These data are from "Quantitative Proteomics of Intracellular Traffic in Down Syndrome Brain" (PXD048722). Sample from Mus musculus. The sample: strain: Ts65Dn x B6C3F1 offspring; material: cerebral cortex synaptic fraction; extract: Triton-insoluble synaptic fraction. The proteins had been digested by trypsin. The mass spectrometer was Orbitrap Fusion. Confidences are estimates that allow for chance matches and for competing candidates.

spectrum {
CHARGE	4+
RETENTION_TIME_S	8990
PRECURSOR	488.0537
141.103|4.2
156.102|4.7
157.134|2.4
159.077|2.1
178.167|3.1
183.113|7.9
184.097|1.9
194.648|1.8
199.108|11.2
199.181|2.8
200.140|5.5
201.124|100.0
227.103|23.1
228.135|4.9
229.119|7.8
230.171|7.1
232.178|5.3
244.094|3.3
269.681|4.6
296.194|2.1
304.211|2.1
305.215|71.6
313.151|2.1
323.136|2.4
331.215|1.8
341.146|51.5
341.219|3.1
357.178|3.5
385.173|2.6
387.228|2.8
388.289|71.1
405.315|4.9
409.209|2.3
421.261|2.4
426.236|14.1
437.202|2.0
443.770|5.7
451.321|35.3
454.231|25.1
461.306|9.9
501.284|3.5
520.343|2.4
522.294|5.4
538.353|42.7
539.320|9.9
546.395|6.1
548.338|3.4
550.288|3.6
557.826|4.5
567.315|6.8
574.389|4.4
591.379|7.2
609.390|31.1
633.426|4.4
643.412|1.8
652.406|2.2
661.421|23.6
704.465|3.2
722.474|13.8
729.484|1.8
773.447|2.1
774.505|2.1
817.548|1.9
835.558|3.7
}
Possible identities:
#1 DLK(tmtpro)PENLLLASK(tmtpro) | high
PTMs: a TMTpro tag on K3 and a TMTpro tag on K12
Formula: C76[13C]14H155N17[15N]4O25
Calculated monoisotopic mass: 1948.1854 Da
Precursor mass error: +0.1 ppm
Explained intensity: 73%
Backbone bonds with an ion: 8 of 11
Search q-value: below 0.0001
Observed mass: 1948.186 Da
Order not shown by the fragments: D1-L2, P4-N6
Matched peaks: a2 201.12 | cleaved tag 305.22 | PEN internal 341.15 | y2 538.35 | y1 451.32 | y3 609.39 | PENL internal 454.23 | b3 661.42 | PE internal 227.10 | y4 722.47 | PE-CO internal 199.11 | b2 229.12 | y3-H2O 591.38 | PENLL internal 567.32 | LK(tmtpro) internal 546.40 | NL-CO internal 200.14 | NL internal 228.14 | y2++ 269.68 | b7++ 557.83 | a3 633.43 | y5 835.56 | b6++ 501.28 | ENL internal 357.18 | EN internal 244.09 | y4-H2O 704.47 | NLL internal 341.22 | y2-H2O 520.34 | PEN-H2O internal 323.14 | AS internal 159.08 | K(tmtpro)PEN internal 773.45 | y3-H2O++ 296.19 | y5-H2O 817.55 | b3-H2O 643.41 | b3++ 331.22